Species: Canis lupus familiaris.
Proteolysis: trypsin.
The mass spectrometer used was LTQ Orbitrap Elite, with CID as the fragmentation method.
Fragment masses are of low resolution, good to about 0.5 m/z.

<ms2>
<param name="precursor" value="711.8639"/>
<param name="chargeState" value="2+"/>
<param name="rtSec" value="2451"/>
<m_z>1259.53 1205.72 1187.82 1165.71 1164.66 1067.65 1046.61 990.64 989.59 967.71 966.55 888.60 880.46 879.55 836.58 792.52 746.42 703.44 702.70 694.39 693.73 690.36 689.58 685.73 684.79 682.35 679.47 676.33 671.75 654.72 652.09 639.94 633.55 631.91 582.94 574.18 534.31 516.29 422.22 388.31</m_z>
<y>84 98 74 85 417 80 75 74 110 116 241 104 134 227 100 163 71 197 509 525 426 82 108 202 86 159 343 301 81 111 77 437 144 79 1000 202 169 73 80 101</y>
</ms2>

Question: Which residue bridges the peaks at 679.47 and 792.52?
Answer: The difference is 113.05, which corresponds to leucine or isoleucine (L/I), residue mass 113.08.

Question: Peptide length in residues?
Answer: Number of residues: 14.

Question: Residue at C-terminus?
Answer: That is lysine (K).

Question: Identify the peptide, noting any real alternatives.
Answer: GSNPTSSLYQAVAK
Confidence in the match: 99%

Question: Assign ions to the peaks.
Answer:
y11^2 582.94
precursor-H2O^2 702.70
y12^2 639.94
y11 1164.66
y6 679.47
y9 966.55
y8 879.55
y10^2 534.31
y7 792.52
y8 M+1 880.46
y9 M+1 967.71
y4 388.31
b12 1205.72
y11 M+1 1165.71
y10 1067.65
b12-H2O 1187.82

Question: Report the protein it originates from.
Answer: Ubiquinol-cytochrome c reductase core protein 2 (UQCRC2, A0A8I3MKE8), residues 302 to 315.